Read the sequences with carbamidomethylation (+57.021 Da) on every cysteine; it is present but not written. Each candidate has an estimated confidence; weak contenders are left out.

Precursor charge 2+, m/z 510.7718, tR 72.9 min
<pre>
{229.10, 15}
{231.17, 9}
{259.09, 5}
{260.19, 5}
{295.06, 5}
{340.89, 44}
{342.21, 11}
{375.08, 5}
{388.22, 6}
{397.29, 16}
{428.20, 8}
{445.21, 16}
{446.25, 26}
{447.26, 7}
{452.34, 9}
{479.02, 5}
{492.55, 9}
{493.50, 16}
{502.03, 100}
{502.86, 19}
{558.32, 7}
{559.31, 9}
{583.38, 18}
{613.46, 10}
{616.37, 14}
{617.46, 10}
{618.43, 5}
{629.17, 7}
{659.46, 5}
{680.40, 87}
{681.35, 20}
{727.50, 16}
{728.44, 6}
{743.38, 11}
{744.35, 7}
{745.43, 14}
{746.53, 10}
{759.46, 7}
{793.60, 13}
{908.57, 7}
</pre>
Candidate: QFEGLADKL
Confidence: near certain
PTMs: none
Chemical formula: C46H73N11O15
Calculated monoisotopic mass: 1019.5288 Da
Bonds covered: 5 of 8
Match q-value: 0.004
Organism: Homo sapiens
Cleavage: one end was not made by the enzyme
Order taken from the database: Q1-F2, D7-L9
Fragment matches:
b2-NH3: 259.09
y3: 375.08
b3-NH3: 388.22
y4-H2O: 428.20
b4-NH3 or b8++: 445.21
y4: 446.25
y4 13C: 447.26
p-H2O++: 502.03
b5-NH3: 558.32
y5: 559.31
y6: 616.37
b6-NH3: 629.17
b7-H2O: 743.38
y7: 745.43

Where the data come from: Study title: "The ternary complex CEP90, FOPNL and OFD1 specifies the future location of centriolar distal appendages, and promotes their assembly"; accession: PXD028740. Sample species: Homo sapiens. Conditions of this sample: strain: HEK293 Flp-In T-REx; material: centrosome-nucleus complexes; extract: streptavidin pull-down (BioID). Digest: trypsin. Instrument: Orbitrap Fusion (fragmentation by CID). The fragment scans are low resolution (about ±0.5 m/z).